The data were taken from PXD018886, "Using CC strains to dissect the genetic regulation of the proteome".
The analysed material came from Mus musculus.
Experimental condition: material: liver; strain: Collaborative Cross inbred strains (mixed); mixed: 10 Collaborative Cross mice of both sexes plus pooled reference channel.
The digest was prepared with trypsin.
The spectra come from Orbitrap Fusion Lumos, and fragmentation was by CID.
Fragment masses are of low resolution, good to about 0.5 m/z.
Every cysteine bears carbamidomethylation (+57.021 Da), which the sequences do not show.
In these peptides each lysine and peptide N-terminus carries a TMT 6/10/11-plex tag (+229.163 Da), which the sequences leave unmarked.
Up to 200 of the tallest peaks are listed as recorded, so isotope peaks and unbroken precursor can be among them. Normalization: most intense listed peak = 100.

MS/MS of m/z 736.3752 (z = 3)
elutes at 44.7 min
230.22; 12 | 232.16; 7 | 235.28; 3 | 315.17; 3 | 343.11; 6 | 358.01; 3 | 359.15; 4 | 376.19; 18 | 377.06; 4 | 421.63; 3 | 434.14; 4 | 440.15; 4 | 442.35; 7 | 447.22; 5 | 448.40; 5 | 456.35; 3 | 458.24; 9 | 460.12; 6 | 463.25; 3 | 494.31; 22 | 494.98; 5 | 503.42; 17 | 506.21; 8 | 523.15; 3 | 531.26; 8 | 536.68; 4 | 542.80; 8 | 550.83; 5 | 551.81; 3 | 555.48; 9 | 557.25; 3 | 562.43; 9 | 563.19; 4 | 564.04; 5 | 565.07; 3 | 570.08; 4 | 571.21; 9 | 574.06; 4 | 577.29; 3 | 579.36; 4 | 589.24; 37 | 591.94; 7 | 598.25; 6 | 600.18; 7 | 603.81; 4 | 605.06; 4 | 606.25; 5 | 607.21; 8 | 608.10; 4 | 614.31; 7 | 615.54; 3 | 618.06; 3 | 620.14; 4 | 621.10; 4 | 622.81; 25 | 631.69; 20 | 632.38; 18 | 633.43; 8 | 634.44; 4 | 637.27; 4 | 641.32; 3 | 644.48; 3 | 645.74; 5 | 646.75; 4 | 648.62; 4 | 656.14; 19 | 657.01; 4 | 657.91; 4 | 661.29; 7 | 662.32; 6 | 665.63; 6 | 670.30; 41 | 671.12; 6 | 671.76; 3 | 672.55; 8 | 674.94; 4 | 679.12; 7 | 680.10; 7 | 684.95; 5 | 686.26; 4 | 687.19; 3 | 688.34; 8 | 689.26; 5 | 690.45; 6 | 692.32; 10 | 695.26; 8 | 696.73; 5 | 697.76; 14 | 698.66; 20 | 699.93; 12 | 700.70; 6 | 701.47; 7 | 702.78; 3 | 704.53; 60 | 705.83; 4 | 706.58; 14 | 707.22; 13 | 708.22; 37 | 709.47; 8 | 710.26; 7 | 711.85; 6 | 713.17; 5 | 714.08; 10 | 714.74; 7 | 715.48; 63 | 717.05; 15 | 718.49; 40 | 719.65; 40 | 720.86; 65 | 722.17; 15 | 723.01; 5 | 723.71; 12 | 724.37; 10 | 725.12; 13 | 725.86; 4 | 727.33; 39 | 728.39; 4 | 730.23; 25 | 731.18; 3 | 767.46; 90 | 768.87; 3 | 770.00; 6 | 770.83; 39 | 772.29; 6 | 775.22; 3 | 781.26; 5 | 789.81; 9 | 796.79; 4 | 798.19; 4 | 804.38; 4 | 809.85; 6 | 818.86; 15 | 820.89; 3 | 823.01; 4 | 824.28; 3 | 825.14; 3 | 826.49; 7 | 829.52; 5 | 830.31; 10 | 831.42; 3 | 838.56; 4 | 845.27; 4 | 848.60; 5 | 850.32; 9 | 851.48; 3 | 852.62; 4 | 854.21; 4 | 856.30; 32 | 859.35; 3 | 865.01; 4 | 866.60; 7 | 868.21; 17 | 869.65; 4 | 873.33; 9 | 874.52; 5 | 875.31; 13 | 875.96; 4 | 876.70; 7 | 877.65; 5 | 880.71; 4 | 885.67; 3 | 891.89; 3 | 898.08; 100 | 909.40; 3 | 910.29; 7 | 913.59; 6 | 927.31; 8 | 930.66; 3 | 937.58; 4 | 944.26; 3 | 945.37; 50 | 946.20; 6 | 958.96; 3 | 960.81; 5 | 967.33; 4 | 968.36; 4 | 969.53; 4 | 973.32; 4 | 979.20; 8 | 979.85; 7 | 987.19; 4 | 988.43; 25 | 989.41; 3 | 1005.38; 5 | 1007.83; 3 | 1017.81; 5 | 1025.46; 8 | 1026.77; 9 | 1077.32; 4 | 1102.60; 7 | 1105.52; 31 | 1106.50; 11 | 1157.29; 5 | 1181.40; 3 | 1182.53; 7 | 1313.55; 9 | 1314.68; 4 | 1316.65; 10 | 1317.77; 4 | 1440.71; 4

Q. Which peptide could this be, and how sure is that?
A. TEAWLDCPHTPVLPEGR [0.99]

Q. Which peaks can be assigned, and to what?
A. 232.16 y2+ | 458.24 y4+ | 494.31 y9-H2O++ | 503.42 y9++ | 531.26 b3+ | 542.80 y10-H2O++ | 571.21 y5+ | 622.81 y11-H2O++ | 631.69 y11++ | 670.30 y6+ | 671.12 y6+ iso1 | 720.86 b10++ | 767.46 y7+ | 818.86 b12++ | 830.31 b5+ | 831.42 b5+ iso1 | 875.31 b13++ | 945.37 b6+ | 946.20 b6+ iso1 | 988.43 b15++ or y9-NH3+ | 1005.38 y9+ | 1102.60 y10+ | 1105.52 b7+ | 1106.50 b7+ iso1

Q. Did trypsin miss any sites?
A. None.